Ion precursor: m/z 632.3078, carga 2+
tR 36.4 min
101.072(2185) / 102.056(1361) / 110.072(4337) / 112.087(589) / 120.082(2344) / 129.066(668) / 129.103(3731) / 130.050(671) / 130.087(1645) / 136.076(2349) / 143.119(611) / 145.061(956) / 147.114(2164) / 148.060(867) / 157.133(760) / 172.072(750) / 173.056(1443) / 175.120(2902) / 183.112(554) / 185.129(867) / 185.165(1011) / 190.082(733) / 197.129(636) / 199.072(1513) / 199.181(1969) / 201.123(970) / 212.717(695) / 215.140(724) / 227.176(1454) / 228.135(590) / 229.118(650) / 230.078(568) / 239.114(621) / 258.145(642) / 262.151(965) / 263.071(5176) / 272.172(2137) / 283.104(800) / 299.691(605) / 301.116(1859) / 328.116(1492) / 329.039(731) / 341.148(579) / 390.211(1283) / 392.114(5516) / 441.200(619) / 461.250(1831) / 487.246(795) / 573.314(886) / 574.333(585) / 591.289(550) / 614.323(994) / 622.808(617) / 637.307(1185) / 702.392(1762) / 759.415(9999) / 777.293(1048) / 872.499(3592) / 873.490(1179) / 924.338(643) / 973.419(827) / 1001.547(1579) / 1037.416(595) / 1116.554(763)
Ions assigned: y_1 at 175.120; y_2 at 262.151; y_3 at 390.211; y_4 at 461.250; y_5 at 574.333; y_7 at 702.392; y_8 at 759.415; y_9 at 872.499; y_10 at 1001.547; b_2 at 263.071; b_3 at 392.114; y_6-NH3 at 614.323; b_2-CH4SO at 199.072; b_3-CH4SO at 328.116; b_4-CH4SO at 441.200; imm. Q at 101.072; imm. E at 102.056; imm. R-NH3 at 112.087
First choice: M[Oxidation]DELGAGIAQSR (prob. 99%)
PTMs: oxidation on M1 | Calculated mass: 1262.5925 Da | Mass error: +6.8 ppm | Intensity explained: 46% | Protein: E3 ubiquitin-protein ligase TRIM47 (TRIM47, Q96LD4) | Position in protein: 239-250 | Neutral mass: 1262.601 Da | Stretches of unproven order: M1-D2, A6-G7

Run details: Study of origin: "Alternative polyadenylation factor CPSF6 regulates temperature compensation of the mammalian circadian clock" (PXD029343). Source species: Homo sapiens. Sample details: strain: U-2 OS; material: cells. Peptides were generated by digestion with trypsin. Spectra were acquired by HCD fragmentation; the instrument was Q Exactive HF.